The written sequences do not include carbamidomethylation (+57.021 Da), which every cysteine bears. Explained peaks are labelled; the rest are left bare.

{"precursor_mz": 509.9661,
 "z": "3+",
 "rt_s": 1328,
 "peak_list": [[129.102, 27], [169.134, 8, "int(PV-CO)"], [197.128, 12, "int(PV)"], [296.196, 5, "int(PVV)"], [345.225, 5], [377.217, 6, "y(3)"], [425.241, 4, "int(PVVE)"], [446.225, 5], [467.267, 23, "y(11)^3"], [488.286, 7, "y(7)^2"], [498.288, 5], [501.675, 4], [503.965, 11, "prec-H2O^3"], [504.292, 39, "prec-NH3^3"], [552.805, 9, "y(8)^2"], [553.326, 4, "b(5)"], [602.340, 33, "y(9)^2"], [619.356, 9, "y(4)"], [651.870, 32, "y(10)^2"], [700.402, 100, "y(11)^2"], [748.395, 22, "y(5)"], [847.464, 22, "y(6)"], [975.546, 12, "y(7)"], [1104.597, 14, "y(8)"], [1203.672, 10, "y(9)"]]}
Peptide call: KPVVEKVEK[GG]TTR
Reliability: very strong
Mods: a diglycine remnant of ubiquitin on K9
Error: -1.0 ppm
Cleavages seen: 9 of 11
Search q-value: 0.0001
Source protein: Titin (Ttn, A2ASS6)
Protein's organism: Mus musculus

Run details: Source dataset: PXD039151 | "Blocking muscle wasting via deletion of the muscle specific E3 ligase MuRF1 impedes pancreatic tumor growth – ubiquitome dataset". Sample species: Mus musculus. Tibialis anterior muscles pooled per group (3-6 mice), proteins extracted and trypsin digested, diGly (K-ε-GG) peptides enriched with the PTMScan Ubiquitin Remnant Motif kit, LC-MS/MS on Orbitrap Fusion Lumos. Sample conditions: material: tibialis anterior muscle (pooled); extract: diGly (K-ε-GG) ubiquitin remnant peptide enrichment. Enzyme used for proteolysis: trypsin. Acquisition details: instrument Orbitrap Fusion Lumos, fragmentation HCD.